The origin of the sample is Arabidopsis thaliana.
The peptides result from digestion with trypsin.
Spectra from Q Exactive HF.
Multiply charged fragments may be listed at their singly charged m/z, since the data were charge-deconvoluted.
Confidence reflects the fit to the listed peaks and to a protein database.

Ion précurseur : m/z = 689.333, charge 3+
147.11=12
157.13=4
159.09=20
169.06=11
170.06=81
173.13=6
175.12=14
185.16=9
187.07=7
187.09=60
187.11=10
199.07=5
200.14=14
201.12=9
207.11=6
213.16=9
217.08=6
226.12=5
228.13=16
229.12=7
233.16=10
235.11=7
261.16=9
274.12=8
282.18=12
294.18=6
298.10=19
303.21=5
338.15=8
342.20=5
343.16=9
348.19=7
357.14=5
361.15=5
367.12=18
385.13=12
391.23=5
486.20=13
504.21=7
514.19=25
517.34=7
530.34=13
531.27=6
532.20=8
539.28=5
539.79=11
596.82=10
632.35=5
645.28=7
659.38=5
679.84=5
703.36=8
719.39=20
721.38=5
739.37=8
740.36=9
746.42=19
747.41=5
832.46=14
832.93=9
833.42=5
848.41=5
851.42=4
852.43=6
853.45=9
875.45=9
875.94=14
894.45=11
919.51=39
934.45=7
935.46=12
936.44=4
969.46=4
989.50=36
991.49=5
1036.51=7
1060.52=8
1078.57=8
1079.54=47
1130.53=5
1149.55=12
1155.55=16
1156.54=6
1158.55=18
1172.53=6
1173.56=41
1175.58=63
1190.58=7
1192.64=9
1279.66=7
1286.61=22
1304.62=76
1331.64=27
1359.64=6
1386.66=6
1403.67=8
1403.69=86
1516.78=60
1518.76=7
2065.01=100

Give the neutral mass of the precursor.
Subtract 1.00728 from the m/z and multiply the result by 3: 2064.977 Da.

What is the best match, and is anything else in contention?
EGESFIVEWNESEGAVKR
Estimated probability: 99%
Other possibilities: n/a

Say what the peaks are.
175.12: y1, 303.21: y2, 530.34: y5, 746.42: y7, 875.45: y8, 989.50: y9, 1175.58: y10, 1304.62: y11, 1403.69: y12, 1516.78: y13, 875.94: y15++, 187.07: b2, 1158.55: y10-NH3, 1286.61: y11-H2O, 1386.66: y12-NH3, 169.06: b2-H2O, 298.10: b3-H2O, 385.13: b4-H2O, 532.20: b5-H2O, 645.28: b6-H2O, 228.13: int GAV, 348.19: int SFI, 159.09: imm. W

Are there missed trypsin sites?
Count: 1. Location: after K17.

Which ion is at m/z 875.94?
The ion y15++ accounts for m/z 875.94: the last 15 residues (SFIVEWNESEGAVKR), charge 2+.

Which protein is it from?
Topless-related protein 4 (TPR4, Q27GK7), residues 575 to 592; number of other genes with the same peptide: 2.